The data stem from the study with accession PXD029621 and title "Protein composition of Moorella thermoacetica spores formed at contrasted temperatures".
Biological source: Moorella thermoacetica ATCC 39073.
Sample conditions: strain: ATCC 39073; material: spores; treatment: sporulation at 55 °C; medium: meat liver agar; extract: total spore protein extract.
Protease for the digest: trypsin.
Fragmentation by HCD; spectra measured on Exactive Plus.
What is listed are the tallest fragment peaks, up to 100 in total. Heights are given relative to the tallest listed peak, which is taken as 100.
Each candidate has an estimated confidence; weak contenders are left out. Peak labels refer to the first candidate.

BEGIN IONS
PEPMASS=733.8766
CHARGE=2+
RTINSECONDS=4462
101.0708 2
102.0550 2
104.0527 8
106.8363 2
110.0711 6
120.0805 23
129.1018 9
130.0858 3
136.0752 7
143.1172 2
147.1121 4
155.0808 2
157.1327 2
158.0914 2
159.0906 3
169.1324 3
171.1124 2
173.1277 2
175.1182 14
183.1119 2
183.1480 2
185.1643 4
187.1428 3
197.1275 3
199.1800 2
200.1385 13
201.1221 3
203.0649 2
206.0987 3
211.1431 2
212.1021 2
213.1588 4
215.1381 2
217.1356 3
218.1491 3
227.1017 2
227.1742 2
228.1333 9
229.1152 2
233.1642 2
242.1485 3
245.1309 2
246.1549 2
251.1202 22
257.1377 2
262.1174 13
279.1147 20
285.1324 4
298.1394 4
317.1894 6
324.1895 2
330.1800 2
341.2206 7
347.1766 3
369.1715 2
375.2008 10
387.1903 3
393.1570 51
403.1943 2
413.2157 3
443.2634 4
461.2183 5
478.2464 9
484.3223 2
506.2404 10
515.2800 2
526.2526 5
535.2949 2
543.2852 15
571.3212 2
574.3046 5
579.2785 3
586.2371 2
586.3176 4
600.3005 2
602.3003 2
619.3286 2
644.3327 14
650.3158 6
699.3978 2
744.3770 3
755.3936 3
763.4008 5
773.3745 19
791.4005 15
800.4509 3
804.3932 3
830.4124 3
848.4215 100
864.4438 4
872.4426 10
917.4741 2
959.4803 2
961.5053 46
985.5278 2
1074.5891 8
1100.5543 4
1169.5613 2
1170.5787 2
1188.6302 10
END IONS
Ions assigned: y1 +R = 175.1182, y2 +A = 246.1549, y3 +A = 317.1894, y5 +PE = 543.2852, y6 +T = 644.3327, y7 +F = 791.4005, y8 +G = 848.4215, y9 +L = 961.5053, y10 +L = 1074.5891, y11 +N = 1188.6302, b2 +MF = 279.1147, b3 +N = 393.1570, b4 +L = 506.2404, b5 +L = 619.3286, y1-NH3 = 158.0914, y8-H2O = 830.4124, b5-NH3 = 602.3003, a2 = 251.1202, a4 = 478.2464, int(LG-CO) = 143.1172, int(LG) = 171.1124, int(LL-CO) = 199.1800, int(NL-CO) = 200.1385, int(PE) = 227.1017, int(LL) = 227.1742, int(NL) = 228.1333, int(FN) = 262.1174, int(PEA) = 298.1394, int(FNL) = 375.2008, int(GFTP) = 403.1943, E immonium = 102.0550, M immonium = 104.0527, F immonium = 120.0805
Possible peptides:
* MFNLLGFTPEAAR (prob. 0.99)
Calculated monoisotopic mass: 1465.7388 Da | Error: -0.1 ppm | Cleavages seen: 10 of 12 | Neutral mass: 1465.739 Da | Stretches of unproven order: M1-F2, P9-E10